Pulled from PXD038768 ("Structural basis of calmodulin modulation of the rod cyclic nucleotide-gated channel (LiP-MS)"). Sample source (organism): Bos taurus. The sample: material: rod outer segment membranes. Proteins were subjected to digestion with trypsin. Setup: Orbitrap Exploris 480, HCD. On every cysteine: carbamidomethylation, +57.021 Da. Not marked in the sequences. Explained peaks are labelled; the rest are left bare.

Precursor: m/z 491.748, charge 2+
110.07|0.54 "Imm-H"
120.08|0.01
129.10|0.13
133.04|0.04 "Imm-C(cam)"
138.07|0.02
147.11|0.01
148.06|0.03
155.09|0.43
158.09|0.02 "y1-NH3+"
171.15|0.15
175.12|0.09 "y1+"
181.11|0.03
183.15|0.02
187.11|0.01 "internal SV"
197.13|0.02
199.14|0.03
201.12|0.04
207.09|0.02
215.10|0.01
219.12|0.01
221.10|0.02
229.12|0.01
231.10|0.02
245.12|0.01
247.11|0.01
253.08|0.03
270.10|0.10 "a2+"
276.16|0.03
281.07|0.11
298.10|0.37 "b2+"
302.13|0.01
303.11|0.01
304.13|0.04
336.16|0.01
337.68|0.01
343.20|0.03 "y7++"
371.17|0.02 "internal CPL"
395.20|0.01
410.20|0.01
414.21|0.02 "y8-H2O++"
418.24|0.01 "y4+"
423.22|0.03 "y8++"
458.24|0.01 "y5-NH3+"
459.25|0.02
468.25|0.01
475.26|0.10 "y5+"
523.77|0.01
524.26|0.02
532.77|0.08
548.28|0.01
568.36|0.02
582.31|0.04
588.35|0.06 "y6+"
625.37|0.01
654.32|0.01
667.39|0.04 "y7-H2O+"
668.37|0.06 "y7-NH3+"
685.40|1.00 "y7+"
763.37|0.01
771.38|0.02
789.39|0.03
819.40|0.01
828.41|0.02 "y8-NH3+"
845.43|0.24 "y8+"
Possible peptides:
1. HCPLGGSVR 99%
Modified residues: only the fixed ones; Molecular formula: C40H67N15O12S; Bonds covered: 6 of 8; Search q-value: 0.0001; Organism: Bos taurus; Residues whose order the peaks leave open: G6-V8